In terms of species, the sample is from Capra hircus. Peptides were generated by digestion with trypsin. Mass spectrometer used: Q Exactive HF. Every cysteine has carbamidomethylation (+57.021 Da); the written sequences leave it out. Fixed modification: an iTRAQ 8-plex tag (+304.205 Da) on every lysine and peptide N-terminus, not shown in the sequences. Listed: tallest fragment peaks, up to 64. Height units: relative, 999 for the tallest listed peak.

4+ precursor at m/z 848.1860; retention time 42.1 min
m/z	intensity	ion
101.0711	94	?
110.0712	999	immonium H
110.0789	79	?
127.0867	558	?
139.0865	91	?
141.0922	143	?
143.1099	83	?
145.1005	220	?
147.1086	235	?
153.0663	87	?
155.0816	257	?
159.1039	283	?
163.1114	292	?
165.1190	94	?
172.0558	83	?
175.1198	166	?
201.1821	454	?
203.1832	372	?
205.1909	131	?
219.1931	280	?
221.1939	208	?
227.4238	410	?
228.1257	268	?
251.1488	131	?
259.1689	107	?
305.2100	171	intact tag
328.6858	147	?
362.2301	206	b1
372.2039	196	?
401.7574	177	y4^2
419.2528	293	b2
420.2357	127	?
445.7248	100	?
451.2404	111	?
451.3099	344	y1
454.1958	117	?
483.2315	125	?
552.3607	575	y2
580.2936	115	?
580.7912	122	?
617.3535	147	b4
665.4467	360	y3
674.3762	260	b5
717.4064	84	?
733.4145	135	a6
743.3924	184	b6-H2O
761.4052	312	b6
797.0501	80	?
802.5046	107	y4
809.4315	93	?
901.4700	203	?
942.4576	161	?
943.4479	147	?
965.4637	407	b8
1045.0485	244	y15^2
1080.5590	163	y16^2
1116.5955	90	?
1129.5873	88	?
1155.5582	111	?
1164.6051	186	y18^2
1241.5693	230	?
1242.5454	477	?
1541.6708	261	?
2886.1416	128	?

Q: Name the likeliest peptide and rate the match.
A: GGPTGSM(+15.99)GPPAAPSSFRPEDELEHLTK (99%)

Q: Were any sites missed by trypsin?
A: No site was missed.

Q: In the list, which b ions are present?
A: b1, b2, b4, b5, b6 and b8.

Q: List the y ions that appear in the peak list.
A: y1, y2, y3, y4, y15, y16 and y18.